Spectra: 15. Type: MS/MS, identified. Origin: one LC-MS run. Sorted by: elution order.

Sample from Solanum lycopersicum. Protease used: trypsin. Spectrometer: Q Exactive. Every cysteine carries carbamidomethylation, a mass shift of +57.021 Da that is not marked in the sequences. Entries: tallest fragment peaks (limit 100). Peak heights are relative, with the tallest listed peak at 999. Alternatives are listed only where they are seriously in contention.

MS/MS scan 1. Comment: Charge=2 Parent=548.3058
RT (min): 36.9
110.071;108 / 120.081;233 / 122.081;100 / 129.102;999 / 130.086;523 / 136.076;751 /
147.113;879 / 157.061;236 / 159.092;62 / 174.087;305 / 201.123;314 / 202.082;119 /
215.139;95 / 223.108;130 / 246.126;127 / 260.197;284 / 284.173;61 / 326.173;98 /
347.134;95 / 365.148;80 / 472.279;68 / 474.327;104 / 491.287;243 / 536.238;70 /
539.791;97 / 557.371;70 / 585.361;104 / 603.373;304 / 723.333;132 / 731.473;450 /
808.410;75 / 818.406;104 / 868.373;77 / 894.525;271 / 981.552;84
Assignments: 147.113 = y1 | 260.197 = y2 | 474.327 = y4 | 603.373 = y5 | 731.473 = y6 | 894.525 = y7 | 981.552 = y8 | 491.287 = y8 2+ | 202.082 = b2 | 365.148 = b3 | 723.333 = b6 | 129.102 = y1-H2O | 130.086 = y1-NH3 | 585.361 = y5-H2O | 347.134 = b3-H2O | 818.406 = b7-H2O | 174.087 = a2 | 539.791 = p-NH3 2+ | 215.139 = internal TL | 472.279 = internal KETL | 136.076 = Imm-Y
First choice: NSYKETLLK [99%]
Theoretical neutral mass: 1094.5972 Da; Precursor mass error: -0.1 ppm; Protein match: phosphoenolpyruvate carboxykinase (ATP) (A0A3Q7JCG7); Location: 606-614; Order not fixed by the main ion series: none

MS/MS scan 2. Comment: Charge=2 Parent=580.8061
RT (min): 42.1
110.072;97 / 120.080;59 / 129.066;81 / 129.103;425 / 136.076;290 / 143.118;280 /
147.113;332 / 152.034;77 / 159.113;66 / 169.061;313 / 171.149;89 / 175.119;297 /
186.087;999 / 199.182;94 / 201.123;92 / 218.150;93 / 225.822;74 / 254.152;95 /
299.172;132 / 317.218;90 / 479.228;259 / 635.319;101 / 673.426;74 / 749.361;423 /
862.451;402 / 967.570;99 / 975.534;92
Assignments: 147.113 = y1 | 218.150 = y2 | 479.228 = y4 | 635.319 = y6 | 749.361 = y7 | 862.451 = y8 | 975.534 = y9 | 186.087 = b2 | 299.172 = b3 | 129.103 = y1-H2O | 201.123 = y2-NH3 | 169.061 = b2-NH3
First choice: GQILNGVCTAK [99%]
Theoretical neutral mass: 1159.6019 Da; Precursor mass error: -3.7 ppm; Protein match: Outer envelope pore protein 37, chloroplastic (LOC101254189, A0A3Q7FY64); Location: 201-211; Order not fixed by the main ion series: G1-Q2, G6-V7, C8-T9

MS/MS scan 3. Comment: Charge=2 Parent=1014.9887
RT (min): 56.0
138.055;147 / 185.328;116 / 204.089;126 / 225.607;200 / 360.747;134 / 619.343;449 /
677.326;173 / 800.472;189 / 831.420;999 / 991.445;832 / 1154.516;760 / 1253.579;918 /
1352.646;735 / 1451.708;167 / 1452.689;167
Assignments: 619.343 = y6 | 831.420 = y8 | 991.445 = y9 | 1154.516 = y10 | 1253.579 = y11 | 1352.646 = y12 | 1451.708 = y13 | 677.326 = b8
First choice: FTGSGGAVVVYCPDGTSQVK [90%]
Theoretical neutral mass: 2027.9622 Da; Precursor mass error: +0.3 ppm; Protein match: glucuronokinase (A0A3Q7FDR2); Location: 318-337; Order not fixed by the main ion series: F1-A7, P13-D14, G15-K20

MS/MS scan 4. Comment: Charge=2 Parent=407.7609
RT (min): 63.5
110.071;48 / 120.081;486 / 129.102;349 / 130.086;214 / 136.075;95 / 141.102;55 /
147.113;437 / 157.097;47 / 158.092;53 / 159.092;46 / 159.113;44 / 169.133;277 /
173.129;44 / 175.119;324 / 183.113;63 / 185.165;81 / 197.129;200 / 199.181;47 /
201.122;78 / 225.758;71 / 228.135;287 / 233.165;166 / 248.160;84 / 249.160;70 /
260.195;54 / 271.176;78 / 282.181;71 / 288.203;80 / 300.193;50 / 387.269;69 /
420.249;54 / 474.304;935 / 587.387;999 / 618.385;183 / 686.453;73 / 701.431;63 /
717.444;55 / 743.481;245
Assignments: 175.119 = y1 | 288.203 = y2 | 387.269 = y3 | 474.304 = y4 | 587.387 = y5 | 686.453 = y6 | 743.481 = y7 | 228.135 = b3 | 158.092 = y1-NH3 | 271.176 = y2-NH3 | 129.102 = internal GV-CO | 157.097 = internal GV | 173.129 = internal LS-CO | 183.113 = internal LS-H2O | 201.122 = internal LS | 282.181 = internal VLS-H2O | 300.193 = internal VLS
First choice: AGVLSVLR [99%]
Theoretical neutral mass: 813.5072 Da; Precursor mass error: +0.0 ppm; Protein match: Very-long-chain (3R)-3-hydroxyacyl-CoA dehydratase (LOC101245050, A0A3Q7FXM3); Location: 2-9; Order not fixed by the main ion series: none

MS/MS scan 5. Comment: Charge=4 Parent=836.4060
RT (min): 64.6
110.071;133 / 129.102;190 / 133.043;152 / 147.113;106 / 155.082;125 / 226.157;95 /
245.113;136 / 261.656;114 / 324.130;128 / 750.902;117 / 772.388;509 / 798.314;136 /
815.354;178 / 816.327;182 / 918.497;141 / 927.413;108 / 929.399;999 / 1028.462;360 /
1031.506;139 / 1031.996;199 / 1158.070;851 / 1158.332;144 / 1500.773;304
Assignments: 147.113 = y1 | 918.497 = y8 | 1500.773 = y14 | 750.902 = y14 2+ | 1031.506 = y18 2+ | 1158.070 = y21 2+ | 772.388 = y21 3+ | 324.130 = b3 | 816.327 = b7 | 929.399 = b8 | 1028.462 = b9 | 129.102 = y1-H2O | 798.314 = b7-H2O | 155.082 = internal PG | 110.071 = Imm-H | 133.043 = Imm-C(cam)
First choice: EGHVDYDLVPGVCYTHPEVASVGKTEEQVK [90%]
Theoretical neutral mass: 3341.5874 Da; Precursor mass error: +2.2 ppm; Protein match: Dihydrolipoyl dehydrogenase (LOC544237, Q8GT30); Location: 373-402; Order not fixed by the main ion series: E1-H3, V4-D7, P10-V12, C13-H16, P17-V22, G23-V29

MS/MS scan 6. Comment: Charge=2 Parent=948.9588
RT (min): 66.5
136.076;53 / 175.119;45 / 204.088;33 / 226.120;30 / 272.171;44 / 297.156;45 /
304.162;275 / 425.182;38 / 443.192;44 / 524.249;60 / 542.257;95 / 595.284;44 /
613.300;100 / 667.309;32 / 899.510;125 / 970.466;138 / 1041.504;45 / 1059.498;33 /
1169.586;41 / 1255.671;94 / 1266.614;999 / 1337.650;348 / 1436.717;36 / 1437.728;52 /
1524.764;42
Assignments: 175.119 = y1 | 304.162 = y2 | 667.309 = y5 | 970.466 = y8 | 1041.504 = y9 | 1266.614 = y11 | 1337.650 = y12 | 1436.717 = y13 | 443.192 = b6-H2O | 542.257 = b7-H2O | 613.300 = b8-H2O | 226.120 = internal PQ | 297.156 = internal APQ | 1437.728 = y13 isotope
First choice: AGTSGSVAPQAGFVTFDER [90%]
Theoretical neutral mass: 1895.9014 Da; Precursor mass error: +0.9 ppm; Protein match: glutamate--tRNA ligase (A0A3Q7EUN5); Location: 651-669; Order not fixed by the main ion series: A1-S6, P9-Q10, G12-V14, T15-D17

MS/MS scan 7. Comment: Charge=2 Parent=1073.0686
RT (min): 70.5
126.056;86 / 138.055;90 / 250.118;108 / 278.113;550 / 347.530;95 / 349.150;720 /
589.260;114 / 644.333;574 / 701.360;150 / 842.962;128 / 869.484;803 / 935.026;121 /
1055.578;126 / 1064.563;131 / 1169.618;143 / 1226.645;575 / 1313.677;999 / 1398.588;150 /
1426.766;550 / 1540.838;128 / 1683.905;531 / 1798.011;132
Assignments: 644.333 = y6 | 869.484 = y8 | 1055.578 = y10 | 1169.618 = y12 | 1226.645 = y13 | 1313.677 = y14 | 1426.766 = y15 | 1683.905 = y18 | 278.113 = b2 | 349.150 = b3 | 589.260 = b6-NH3 | 701.360 = b7-H2O | 250.118 = a2 | 1064.563 = p-NH3 2+
First choice: NYAIGSLLSGGGSVPKPEATAR [90%]
Theoretical neutral mass: 2144.1226 Da; Precursor mass error: +0.0 ppm; Protein match: Uncharacterized protein (A0A3Q7J0Q3); Location: 52-73; Order not fixed by the main ion series: N1-Y2, G5-L7, S13-V14, P15-K16, P17-R22

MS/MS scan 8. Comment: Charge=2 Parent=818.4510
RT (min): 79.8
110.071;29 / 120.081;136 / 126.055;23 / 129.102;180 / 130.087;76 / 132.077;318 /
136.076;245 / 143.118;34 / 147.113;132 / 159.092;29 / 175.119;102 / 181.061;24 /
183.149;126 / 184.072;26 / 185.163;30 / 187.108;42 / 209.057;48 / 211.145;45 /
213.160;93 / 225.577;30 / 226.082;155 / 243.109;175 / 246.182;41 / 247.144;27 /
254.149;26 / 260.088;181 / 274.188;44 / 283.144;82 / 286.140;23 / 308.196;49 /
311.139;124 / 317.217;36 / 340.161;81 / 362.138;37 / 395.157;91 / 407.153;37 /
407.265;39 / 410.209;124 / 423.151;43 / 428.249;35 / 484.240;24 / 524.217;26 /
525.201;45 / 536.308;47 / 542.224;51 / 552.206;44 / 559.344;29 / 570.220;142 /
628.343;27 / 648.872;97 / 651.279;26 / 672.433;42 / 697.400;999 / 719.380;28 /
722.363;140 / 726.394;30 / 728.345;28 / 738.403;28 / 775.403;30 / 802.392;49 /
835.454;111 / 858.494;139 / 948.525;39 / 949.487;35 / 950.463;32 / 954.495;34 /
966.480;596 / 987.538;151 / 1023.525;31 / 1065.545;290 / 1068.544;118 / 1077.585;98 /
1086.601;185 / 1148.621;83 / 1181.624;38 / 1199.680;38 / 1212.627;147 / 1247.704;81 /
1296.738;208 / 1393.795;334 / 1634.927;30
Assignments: 147.113 = y1 | 246.182 = y2 | 317.217 = y3 | 559.344 = y5 | 672.433 = y6 | 858.494 = y8 | 987.538 = y9 | 1086.601 = y10 | 1199.680 = y11 | 1296.738 = y12 | 648.872 = y12 2+ | 1393.795 = y13 | 697.400 = y13 2+ | 243.109 = b2 | 340.161 = b3 | 129.102 = y1-H2O | 130.087 = y1-NH3 | 428.249 = y4-H2O | 226.082 = b2-NH3 | 286.140 = internal VEG | 308.196 = internal PPI | 407.265 = internal PPIV | 536.308 = internal PPIVE
First choice: NQPPIVEGELLEAVK [99%]
Theoretical neutral mass: 1634.8879 Da; Precursor mass error: -0.3 ppm; Protein match: CS domain-containing protein (A0A3Q7I8N0); Location: 102-116; Order not fixed by the main ion series: N1-Q2, G8-E9, L11-E12

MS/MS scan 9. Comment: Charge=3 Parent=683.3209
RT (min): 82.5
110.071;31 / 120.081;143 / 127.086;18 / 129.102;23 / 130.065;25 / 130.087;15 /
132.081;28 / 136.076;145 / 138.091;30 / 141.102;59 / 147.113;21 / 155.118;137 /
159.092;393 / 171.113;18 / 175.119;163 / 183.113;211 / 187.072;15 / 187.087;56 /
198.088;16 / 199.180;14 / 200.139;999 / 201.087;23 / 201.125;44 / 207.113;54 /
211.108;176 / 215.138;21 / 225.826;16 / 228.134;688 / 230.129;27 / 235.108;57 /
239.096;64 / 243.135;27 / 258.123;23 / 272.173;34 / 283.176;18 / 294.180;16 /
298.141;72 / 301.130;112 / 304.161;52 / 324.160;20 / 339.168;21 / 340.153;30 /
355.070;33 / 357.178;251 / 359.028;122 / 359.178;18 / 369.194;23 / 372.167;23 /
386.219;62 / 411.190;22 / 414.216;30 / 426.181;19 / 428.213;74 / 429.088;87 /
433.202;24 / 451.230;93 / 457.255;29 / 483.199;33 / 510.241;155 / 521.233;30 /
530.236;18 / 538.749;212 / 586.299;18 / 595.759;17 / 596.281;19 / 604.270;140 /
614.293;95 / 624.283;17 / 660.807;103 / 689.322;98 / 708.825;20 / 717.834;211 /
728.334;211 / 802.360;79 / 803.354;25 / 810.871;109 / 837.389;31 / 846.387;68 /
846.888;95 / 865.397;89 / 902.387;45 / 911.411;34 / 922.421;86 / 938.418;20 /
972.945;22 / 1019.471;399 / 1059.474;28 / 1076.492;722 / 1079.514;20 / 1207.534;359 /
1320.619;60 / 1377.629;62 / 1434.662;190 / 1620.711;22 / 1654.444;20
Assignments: 175.119 = y1 | 304.161 = y2 | 451.230 = y3 | 865.397 = y6 | 433.202 = y6 2+ | 922.421 = y7 | 1019.471 = y8 | 510.241 = y8 2+ | 1076.492 = y9 | 538.749 = y9 2+ | 1207.534 = y10 | 604.270 = y10 2+ | 1377.629 = y12 | 689.322 = y12 2+ | 810.871 = y14 2+ | 846.387 = y15 2+ | 228.134 = b2 | 357.178 = b3 | 428.213 = b4 | 614.293 = b5 | 728.334 = b7 | 1320.619 = b13 | 660.807 = b13 2+ | 1434.662 = b14 | 717.834 = b14 2+ | 1059.474 = y9-NH3 | 530.236 = y9-NH3 2+ | 595.759 = y10-NH3 2+ | 802.360 = y14-NH3 2+ | 837.389 = y15-H2O 2+ | 211.108 = b2-NH3 | 339.168 = b3-H2O | 340.153 = b3-NH3 | 411.190 = b4-NH3 | 596.281 = b5-H2O | 708.825 = b14-H2O 2+ | 200.139 = a2 | 586.299 = a5 | 171.113 = internal GL | 201.087 = internal EA | 215.138 = internal LE-CO | 230.129 = internal AW-CO | 243.135 = internal LE | 258.123 = internal AW | 301.130 = internal WGG | 359.178 = internal GGLM | 372.167 = internal AWGG | 414.216 = internal WGGL | 110.071 = Imm-H | 120.081 = Imm-F | 136.076 = Imm-Y | 159.092 = Imm-W | 846.888 = y15 2+ isotope
First choice: NLEAWGGLMGPGHNYFER [99%]
Theoretical neutral mass: 2046.9370 Da; Precursor mass error: +1.9 ppm; Protein match: PLAT domain-containing protein (LOC101262805, A0A3Q7G505); Location: 71-88; Order not fixed by the main ion series: N1-L2

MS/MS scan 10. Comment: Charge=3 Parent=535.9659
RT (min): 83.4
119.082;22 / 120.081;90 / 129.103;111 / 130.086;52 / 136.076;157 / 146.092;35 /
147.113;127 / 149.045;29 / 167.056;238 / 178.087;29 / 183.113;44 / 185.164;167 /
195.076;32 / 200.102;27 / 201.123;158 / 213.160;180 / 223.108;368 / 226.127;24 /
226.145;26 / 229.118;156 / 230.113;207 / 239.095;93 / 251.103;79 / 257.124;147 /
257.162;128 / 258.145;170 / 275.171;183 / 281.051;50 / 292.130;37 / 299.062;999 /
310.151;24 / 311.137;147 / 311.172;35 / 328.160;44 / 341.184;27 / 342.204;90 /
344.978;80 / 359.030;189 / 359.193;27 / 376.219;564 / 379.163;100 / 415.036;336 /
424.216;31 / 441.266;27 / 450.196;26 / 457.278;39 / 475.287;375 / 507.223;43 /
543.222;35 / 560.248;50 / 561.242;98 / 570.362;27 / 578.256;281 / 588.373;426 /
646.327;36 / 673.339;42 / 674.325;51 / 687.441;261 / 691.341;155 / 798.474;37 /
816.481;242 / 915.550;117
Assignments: 147.113 = y1 | 275.171 = y2 | 376.219 = y3 | 475.287 = y4 | 588.373 = y5 | 687.441 = y6 | 816.481 = y7 | 915.550 = y8 | 251.103 = b2 | 379.163 = b3 | 507.223 = b4 | 578.256 = b5 | 691.341 = b6 | 129.103 = y1-H2O | 130.086 = y1-NH3 | 257.162 = y2-H2O | 258.145 = y2-NH3 | 359.193 = y3-NH3 | 457.278 = y4-H2O | 570.362 = y5-H2O | 798.474 = y7-H2O | 560.248 = b5-H2O | 673.339 = b6-H2O | 223.108 = a2 | 183.113 = internal VT-H2O | 185.164 = internal LV-CO | 200.102 = internal QA | 201.123 = internal VT | 213.160 = internal LV | 229.118 = internal VE | 230.113 = internal TQ | 257.124 = internal QQ | 292.130 = internal YQ | 328.160 = internal QQA | 342.204 = internal LVE | 136.076 = Imm-Y
First choice: SYQQALVEVLVTQK [99%]
Theoretical neutral mass: 1604.8774 Da; Precursor mass error: -0.9 ppm; Protein match: Aldehyde dehydrogenase domain-containing protein (ADH12A1, A0A3Q7H0W4); Location: 149-162; Order not fixed by the main ion series: S1-Y2

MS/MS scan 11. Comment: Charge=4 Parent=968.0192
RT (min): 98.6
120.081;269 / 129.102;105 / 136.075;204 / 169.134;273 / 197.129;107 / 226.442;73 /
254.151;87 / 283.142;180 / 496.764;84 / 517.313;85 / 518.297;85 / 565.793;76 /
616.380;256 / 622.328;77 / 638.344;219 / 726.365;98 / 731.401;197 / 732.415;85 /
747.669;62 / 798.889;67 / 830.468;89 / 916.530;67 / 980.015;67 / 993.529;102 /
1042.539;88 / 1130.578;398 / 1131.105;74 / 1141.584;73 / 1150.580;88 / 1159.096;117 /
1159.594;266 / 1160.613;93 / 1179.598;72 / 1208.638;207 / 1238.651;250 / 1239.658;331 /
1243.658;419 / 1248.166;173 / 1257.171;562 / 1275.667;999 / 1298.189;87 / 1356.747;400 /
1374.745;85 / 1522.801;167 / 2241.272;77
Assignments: 517.313 = y5 | 616.380 = y6 | 731.401 = y7 | 830.468 = y8 | 993.529 = y9 | 1275.667 = y12 | 638.344 = y12 2+ | 1374.745 = y13 | 980.015 = y18 2+ | 1159.096 = y22 2+ | 1208.638 = y23 2+ | 1257.171 = y24 2+ | 518.297 = b4 | 1130.578 = b10 | 565.793 = b10 2+ | 1243.658 = b11 | 622.328 = b11 2+ | 1356.747 = b12 | 1248.166 = b23 2+ | 1160.613 = y11-H2O | 1150.580 = y22-NH3 2+ | 1239.658 = b23-NH3 2+ | 169.134 = internal PV-CO | 197.129 = internal PV | 254.151 = internal PVG | 283.142 = internal PGQ | 120.081 = Imm-F | 136.075 = Imm-Y | 1159.594 = y22 2+ isotope
First choice: LKEFPVTEDALLPVGTSISVNHFVPGQYVDVAGITR [90%]
Theoretical neutral mass: 3868.0411 Da; Precursor mass error: +1.7 ppm; Protein match: Large ribosomal subunit protein uL3m (LOC101262501, A0A3Q7FUX8); Location: 134-169; Order not fixed by the main ion series: L1-F4, P5-A10, G15-I18, S19-F23, P25-Q27, A32-R36

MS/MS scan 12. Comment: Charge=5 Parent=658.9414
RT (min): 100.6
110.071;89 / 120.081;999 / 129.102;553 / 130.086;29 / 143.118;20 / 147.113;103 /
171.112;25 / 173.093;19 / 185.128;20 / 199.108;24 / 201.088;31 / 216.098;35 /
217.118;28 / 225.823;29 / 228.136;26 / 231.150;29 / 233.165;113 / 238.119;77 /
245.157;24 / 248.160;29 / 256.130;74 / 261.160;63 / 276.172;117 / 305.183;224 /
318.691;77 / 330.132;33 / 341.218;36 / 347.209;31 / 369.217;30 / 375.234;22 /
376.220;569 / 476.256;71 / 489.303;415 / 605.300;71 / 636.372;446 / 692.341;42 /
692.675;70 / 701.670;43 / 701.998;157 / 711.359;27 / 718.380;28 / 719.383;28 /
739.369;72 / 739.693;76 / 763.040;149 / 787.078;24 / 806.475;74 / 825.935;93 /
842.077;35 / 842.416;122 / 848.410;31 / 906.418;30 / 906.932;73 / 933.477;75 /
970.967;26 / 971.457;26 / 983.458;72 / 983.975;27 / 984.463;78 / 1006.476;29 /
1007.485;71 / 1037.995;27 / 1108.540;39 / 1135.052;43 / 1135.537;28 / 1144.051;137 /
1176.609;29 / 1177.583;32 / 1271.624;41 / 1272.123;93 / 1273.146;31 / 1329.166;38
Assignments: 147.113 = y1 | 248.160 = y2 | 305.183 = y3 | 376.220 = y4 | 489.303 = y5 | 245.157 = y5 2+ | 636.372 = y6 | 318.691 = y6 2+ | 375.234 = y7 2+ | 806.475 = y8 | 276.172 = b2 | 347.209 = b3 | 476.256 = b4 | 605.300 = b5 | 718.380 = b6 | 933.477 = b8 | 1177.583 = b10 | 906.418 = b15 2+ | 983.458 = b17 2+ | 701.670 = b18 3+ | 1108.540 = b19 2+ | 739.369 = b19 3+ | 1144.051 = b20 2+ | 763.040 = b20 3+ | 1271.624 = b23 2+ | 129.102 = y1-H2O | 130.086 = y1-NH3 | 1135.052 = b20-H2O 2+ | 1135.537 = b20-NH3 2+ | 143.118 = internal GL-CO | 171.112 = internal GL | 173.093 = internal AE-CO | 185.128 = internal LA | 199.108 = internal PT | 201.088 = internal AE | 216.098 = internal TN | 228.136 = internal NI | 233.165 = internal LF-CO | 238.119 = internal PTG-H2O | 256.130 = internal PTG | 261.160 = internal LF | 330.132 = internal AEE | 369.217 = internal PTGL | 110.071 = Imm-H | 120.081 = Imm-F | 1272.123 = b23 2+ isotope
First choice: FKAEEITNIMKDFDEPGHLAPTGLFLAGTK [99%]
Theoretical neutral mass: 3289.6693 Da; Precursor mass error: +0.4 ppm; Protein match: Profilin-1 (PRO1, Q41344); Location: 44-73; Order not fixed by the main ion series: F1-K2, T7-N8, I9-M10, K11-E15, P16-G17, P21-T22

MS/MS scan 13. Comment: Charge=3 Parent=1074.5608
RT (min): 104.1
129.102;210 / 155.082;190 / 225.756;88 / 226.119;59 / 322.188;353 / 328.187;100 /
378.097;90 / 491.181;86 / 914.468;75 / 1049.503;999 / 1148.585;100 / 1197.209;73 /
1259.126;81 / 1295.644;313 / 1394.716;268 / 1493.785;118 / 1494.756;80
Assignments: 322.188 = y2 | 1049.503 = y8 | 1148.585 = y9 | 1295.644 = y10 | 1394.716 = y11 | 1493.785 = y12 | 155.082 = b2 | 226.119 = b3
First choice: GPAPLSLALAHADVDDGKVVFVPWVETDFR [90%]
Theoretical neutral mass: 3220.6557 Da; Precursor mass error: +1.5 ppm; Protein match: plastoquinol--plastocyanin reductase (LOC101243864, A0A3Q7J1M0); Location: 194-223; Order not fixed by the main ion series: G1-P2, P4-K18, P23-D28, F29-R30

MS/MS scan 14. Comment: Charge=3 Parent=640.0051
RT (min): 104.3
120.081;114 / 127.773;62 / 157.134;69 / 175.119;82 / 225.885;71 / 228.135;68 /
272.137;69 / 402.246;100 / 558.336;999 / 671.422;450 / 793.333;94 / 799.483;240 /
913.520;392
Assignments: 175.119 = y1 | 402.246 = y3 | 558.336 = y5 | 671.422 = y6 | 799.483 = y8 | 913.520 = y9 | 272.137 = y2-NH3 | 228.135 = internal IN | 120.081 = Imm-F
First choice: VSSDFVDAAINGAIGVINR [90%]
Theoretical neutral mass: 1916.9956 Da; Precursor mass error: -1.1 ppm; Protein match: Clustered mitochondria protein homolog (A0A3Q7EIR1); Location: 446-464; Order not fixed by the main ion series: V1-I10, G12-A13, G15-V16, I17-N18

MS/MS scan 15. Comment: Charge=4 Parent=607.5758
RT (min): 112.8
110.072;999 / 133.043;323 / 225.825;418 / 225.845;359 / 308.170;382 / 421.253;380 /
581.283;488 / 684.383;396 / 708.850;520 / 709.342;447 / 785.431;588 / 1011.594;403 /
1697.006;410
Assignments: 684.383 = y6 | 785.431 = y7 | 1011.594 = y9 | 308.170 = b3 | 421.253 = b4 | 581.283 = b5 | 708.850 = b12 2+ | 110.072 = Imm-H | 133.043 = Imm-C(cam)
First choice: HGIICIEDLVHEIITVGPHFK [90%]
Theoretical neutral mass: 2426.2780 Da; Precursor mass error: -1.6 ppm; Protein match: 4-coumarate--CoA ligase (A0A3Q7H4X3); Location: 708-728; Order not fixed by the main ion series: H1-I3, I6-E12, V16-K21